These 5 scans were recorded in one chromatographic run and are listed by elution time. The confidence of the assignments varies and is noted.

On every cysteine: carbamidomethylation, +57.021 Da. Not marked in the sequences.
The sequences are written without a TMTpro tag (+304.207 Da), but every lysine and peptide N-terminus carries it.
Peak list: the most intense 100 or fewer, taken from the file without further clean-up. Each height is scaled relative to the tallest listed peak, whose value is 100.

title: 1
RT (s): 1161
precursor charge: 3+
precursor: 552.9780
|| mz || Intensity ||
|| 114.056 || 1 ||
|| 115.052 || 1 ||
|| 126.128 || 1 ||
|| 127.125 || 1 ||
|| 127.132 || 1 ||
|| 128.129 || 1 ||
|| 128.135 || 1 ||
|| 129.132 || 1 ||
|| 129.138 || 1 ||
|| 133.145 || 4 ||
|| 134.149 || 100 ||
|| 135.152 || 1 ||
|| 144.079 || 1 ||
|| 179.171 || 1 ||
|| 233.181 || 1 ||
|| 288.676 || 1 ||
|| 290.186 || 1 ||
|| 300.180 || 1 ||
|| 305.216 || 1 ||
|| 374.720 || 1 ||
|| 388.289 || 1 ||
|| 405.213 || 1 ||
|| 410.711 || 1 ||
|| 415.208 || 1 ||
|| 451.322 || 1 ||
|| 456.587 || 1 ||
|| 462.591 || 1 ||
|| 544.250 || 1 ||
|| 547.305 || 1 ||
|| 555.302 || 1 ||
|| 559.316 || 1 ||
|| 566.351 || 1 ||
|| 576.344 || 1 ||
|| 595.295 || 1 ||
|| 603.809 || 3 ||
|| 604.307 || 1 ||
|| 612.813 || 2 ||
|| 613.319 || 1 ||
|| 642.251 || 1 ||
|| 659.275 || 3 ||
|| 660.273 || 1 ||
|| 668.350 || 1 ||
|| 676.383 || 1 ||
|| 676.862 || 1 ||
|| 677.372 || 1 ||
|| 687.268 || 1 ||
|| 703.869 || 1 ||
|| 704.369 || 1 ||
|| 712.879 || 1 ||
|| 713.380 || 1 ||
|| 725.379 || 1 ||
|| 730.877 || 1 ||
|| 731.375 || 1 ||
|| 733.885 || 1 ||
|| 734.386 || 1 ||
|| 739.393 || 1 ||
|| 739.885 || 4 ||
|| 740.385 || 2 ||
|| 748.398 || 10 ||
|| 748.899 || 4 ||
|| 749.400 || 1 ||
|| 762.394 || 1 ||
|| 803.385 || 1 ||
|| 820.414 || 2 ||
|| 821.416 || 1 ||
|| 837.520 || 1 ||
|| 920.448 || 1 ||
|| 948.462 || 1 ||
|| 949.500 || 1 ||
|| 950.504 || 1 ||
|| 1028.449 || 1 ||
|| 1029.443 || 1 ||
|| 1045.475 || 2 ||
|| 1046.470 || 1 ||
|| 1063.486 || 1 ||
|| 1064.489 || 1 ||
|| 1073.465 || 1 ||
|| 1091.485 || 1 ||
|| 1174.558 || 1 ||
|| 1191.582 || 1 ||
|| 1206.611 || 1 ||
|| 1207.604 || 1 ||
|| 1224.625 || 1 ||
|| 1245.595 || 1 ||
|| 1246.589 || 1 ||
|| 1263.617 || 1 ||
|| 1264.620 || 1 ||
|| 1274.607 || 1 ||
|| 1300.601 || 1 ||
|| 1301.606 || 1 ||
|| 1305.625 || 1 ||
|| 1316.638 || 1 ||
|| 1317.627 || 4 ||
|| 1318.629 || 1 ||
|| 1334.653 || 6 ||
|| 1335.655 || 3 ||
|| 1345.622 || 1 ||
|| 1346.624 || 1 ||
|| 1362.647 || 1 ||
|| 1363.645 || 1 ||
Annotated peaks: no ion series assigned
Putative peptide: unknown

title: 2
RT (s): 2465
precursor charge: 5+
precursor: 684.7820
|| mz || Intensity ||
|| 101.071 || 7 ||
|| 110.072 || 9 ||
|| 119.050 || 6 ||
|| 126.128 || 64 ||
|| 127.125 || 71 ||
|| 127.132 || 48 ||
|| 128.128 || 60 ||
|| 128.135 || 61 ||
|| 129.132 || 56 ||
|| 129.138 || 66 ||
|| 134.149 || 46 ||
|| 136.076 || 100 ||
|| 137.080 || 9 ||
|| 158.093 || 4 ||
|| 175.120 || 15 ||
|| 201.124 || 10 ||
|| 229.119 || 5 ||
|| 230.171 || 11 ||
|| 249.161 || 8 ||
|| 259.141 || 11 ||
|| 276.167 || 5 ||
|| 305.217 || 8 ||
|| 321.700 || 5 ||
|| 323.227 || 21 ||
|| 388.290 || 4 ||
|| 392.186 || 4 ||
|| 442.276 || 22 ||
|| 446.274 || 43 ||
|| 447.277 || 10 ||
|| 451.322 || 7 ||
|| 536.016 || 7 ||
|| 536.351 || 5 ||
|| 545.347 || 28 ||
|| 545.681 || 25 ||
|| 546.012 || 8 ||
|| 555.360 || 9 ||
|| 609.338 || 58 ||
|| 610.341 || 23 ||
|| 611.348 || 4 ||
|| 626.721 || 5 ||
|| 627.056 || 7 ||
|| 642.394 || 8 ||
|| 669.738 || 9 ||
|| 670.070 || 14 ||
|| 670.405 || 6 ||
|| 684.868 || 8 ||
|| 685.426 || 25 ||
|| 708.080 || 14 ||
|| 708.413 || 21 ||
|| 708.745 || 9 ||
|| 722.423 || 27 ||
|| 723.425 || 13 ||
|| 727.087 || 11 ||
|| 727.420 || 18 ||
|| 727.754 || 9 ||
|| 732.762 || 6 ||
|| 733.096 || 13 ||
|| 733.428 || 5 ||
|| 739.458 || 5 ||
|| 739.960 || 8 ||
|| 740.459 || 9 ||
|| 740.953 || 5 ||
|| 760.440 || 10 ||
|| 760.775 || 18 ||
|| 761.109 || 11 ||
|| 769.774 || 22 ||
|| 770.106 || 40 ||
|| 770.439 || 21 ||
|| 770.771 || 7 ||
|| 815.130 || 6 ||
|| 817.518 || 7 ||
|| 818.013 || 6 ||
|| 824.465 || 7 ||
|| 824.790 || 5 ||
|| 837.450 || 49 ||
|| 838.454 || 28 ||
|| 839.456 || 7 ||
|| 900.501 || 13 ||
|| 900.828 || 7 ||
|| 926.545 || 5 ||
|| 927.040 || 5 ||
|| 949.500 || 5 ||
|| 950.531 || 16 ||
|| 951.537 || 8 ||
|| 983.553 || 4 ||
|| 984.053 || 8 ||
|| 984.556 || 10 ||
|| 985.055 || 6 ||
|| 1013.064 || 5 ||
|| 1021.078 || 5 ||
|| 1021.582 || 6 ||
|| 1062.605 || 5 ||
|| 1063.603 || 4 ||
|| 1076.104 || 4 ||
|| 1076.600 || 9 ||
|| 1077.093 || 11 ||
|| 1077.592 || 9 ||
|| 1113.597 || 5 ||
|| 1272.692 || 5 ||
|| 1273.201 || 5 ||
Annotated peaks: no ion series assigned
Putative peptide: none found

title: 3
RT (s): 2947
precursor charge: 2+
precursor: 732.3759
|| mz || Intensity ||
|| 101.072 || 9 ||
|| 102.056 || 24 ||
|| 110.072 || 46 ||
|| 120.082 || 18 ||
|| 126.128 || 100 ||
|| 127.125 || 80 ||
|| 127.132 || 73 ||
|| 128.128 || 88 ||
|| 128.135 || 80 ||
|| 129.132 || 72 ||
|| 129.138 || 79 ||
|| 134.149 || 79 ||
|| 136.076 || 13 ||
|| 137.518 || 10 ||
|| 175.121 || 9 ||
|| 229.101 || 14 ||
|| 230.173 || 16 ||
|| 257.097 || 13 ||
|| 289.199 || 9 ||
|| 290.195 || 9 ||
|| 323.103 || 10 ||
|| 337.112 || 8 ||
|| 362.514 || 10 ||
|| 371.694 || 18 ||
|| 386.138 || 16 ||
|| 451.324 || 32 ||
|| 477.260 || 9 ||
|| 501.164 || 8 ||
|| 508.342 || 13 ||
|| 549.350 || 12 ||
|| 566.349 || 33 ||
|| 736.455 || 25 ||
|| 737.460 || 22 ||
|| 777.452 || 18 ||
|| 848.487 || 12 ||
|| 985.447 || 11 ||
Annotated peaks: no ion series assigned
Putative peptide: none found

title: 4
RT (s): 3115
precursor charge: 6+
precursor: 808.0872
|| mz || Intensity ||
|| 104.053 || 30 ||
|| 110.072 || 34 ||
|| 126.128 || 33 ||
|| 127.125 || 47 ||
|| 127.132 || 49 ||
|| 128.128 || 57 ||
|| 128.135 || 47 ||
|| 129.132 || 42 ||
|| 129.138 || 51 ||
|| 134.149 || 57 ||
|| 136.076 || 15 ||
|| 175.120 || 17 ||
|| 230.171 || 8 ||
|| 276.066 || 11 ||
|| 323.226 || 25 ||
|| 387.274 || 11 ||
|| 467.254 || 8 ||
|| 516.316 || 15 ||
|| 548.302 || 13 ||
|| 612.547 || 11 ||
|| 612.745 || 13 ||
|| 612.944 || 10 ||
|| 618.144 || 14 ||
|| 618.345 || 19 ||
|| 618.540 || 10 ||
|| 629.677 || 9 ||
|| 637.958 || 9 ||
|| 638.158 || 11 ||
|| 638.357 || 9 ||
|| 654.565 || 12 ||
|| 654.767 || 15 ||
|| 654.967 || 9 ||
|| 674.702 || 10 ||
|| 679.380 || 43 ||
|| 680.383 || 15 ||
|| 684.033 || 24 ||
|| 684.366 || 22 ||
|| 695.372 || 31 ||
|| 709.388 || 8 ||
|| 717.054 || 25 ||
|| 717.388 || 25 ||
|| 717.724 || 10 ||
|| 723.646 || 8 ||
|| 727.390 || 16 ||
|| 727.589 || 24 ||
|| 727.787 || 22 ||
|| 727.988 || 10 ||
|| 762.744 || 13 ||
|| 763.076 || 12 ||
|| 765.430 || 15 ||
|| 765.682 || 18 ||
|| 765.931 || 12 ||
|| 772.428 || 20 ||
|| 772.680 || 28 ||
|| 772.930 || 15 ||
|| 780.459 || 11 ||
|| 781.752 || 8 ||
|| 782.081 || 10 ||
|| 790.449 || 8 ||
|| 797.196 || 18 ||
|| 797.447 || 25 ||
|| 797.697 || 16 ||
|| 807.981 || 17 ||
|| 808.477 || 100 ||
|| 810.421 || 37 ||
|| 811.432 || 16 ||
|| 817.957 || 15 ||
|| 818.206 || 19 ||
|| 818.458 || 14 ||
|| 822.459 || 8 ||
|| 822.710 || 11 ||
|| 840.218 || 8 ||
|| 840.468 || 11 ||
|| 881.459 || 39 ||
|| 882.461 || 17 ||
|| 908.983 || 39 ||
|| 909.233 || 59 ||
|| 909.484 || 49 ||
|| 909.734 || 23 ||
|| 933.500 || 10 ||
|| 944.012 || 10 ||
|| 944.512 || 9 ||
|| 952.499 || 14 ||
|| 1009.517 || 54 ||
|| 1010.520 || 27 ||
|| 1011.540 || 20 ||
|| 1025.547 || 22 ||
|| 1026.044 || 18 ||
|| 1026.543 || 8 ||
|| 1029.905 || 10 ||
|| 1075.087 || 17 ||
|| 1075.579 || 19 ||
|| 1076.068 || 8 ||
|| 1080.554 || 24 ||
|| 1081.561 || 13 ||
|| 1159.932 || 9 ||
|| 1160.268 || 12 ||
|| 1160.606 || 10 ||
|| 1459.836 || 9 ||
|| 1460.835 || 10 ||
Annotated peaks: no ion series assigned
Putative peptide: unassigned

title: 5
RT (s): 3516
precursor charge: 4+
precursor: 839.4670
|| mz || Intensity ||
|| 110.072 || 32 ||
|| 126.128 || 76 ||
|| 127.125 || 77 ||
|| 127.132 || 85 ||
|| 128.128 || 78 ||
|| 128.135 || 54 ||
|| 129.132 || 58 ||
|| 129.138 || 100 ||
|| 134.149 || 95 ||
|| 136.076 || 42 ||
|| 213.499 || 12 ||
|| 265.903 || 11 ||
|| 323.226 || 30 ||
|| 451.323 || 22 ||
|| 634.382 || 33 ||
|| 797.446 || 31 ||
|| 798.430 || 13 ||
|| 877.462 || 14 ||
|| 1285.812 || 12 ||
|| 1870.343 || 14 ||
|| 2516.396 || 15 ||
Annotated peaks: no ion series assigned
Putative peptide: no peptide assigned

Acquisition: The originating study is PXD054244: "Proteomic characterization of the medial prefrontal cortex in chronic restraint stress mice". The sample comes from Mus musculus. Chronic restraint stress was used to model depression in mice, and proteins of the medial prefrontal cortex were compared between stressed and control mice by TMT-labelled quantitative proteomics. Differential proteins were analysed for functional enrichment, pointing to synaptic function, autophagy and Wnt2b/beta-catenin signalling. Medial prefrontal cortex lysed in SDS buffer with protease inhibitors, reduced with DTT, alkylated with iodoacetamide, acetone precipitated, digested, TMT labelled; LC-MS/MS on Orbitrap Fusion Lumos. The sample: material: medial prefrontal cortex. Proteins were proteolysed with trypsin. For these measurements the instrument was Orbitrap Fusion Lumos.